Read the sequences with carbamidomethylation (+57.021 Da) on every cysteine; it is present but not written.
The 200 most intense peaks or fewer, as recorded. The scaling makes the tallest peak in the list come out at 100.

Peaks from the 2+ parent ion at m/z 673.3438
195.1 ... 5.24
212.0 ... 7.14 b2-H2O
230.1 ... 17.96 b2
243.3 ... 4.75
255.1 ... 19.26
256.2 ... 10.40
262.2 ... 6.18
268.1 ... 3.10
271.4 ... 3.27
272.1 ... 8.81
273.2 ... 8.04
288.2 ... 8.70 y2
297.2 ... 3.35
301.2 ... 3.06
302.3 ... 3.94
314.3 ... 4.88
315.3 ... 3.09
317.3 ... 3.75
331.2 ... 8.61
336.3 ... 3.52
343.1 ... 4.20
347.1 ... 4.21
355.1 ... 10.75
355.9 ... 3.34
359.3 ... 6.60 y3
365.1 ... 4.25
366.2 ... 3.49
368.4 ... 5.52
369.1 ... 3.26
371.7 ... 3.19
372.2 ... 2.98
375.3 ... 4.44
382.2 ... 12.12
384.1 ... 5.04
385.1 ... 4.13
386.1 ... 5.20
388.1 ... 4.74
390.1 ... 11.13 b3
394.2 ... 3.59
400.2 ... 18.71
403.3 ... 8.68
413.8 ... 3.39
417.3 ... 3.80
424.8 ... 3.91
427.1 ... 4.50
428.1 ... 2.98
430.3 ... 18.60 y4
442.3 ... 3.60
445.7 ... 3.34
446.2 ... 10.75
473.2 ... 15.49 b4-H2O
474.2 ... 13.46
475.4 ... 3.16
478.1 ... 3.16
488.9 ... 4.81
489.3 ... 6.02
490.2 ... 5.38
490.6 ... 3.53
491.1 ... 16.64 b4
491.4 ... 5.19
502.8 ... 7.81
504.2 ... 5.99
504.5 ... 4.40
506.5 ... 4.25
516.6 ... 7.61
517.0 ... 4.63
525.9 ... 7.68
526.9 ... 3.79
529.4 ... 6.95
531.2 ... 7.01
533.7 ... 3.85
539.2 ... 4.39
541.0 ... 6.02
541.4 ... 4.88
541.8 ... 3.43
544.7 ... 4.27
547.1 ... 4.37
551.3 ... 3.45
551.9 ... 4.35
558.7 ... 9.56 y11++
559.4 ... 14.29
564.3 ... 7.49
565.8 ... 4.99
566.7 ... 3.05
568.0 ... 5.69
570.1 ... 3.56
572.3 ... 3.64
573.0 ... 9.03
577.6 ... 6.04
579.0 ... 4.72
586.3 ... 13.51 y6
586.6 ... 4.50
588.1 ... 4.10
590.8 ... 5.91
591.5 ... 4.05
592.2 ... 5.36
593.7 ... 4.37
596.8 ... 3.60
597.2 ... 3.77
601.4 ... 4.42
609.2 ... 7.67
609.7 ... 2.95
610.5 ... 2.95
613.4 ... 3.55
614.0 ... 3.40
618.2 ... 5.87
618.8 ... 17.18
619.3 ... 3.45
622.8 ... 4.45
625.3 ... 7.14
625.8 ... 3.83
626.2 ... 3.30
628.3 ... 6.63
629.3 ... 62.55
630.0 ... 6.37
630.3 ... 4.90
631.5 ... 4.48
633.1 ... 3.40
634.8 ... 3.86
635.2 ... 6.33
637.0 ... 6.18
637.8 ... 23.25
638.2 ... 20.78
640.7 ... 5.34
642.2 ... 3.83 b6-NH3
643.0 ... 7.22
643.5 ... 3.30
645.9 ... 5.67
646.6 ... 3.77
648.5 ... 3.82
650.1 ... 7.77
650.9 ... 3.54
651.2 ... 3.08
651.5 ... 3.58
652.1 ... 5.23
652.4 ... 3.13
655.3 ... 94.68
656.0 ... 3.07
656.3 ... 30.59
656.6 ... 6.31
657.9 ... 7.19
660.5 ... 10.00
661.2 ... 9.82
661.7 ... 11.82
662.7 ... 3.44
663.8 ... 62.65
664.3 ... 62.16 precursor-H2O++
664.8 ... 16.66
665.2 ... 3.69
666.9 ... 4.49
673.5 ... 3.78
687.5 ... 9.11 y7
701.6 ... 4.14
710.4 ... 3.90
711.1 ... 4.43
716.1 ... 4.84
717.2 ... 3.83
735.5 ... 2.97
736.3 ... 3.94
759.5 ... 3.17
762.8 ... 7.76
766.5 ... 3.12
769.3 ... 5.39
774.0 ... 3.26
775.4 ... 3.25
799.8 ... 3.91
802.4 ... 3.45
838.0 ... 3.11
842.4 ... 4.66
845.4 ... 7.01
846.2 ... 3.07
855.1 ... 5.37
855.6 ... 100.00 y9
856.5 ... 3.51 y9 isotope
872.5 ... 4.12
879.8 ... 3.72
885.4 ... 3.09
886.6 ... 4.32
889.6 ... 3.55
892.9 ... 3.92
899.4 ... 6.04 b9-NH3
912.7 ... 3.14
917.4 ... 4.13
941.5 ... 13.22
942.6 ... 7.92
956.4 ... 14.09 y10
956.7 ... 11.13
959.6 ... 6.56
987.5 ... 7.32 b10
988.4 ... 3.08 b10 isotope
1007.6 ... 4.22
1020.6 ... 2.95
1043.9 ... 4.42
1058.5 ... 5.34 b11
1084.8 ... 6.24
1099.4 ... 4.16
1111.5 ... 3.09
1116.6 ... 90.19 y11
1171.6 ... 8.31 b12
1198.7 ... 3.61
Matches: {"TQCTPATGVAAIR": 0.99}
PTMs: only the fixed ones
Elemental formula: C55H96N18O19S
Precursor mass error: -6.6 ppm
Share of listed intensity explained: 26%
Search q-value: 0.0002
Taxon: Prymnesium parvum
Observed mass: 1344.673 Da
Residues the ladder does not order: T1-Q2, P5-A6, G8-V9

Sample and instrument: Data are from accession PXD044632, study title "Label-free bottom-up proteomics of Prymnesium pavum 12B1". The sample under study is from Prymnesium parvum. The sample: strain: 12B1; material: lyophilized cell pellet; extract: tryptic peptides (urea/SDS lysate). The enzyme used for digestion was trypsin. Acquisition details: instrument Orbitrap Fusion, fragmentation CID. Low-resolution MS/MS; allow 0.5 m/z on fragment masses.